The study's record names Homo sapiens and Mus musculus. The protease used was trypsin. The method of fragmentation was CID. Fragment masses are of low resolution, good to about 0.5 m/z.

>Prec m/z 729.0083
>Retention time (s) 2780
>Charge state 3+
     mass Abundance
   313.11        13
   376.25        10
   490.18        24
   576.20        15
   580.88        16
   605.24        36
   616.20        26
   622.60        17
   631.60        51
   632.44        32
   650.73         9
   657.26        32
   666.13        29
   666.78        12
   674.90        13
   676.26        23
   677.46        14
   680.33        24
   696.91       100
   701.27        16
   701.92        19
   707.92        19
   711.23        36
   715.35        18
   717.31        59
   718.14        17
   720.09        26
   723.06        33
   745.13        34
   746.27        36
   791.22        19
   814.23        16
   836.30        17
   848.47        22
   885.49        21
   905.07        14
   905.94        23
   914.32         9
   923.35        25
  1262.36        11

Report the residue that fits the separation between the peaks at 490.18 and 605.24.
The difference is 115.06, which corresponds to aspartate (D), residue mass 115.03.

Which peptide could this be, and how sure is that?
(+229.16)-GPGC(+57.02)NVAM(+15.99)ETSC(+57.02)ADNK(+229.16) (99%)

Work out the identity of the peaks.
376.25,y(1)
490.18,y(2)
605.24,y(3)
622.60,b(10)-H2O^2
631.60,b(10)^2
650.73,y(9)^2
666.13,b(11)-H2O^2
676.26,y(4)
715.35,b(5)
723.06,prec-H2O^3
746.27,b(12)-H2O^2
791.22,b(13)^2
814.23,b(6)
836.30,y(5)
848.47,b(14)^2
885.49,b(7)
923.35,y(6)
1262.36,b(10)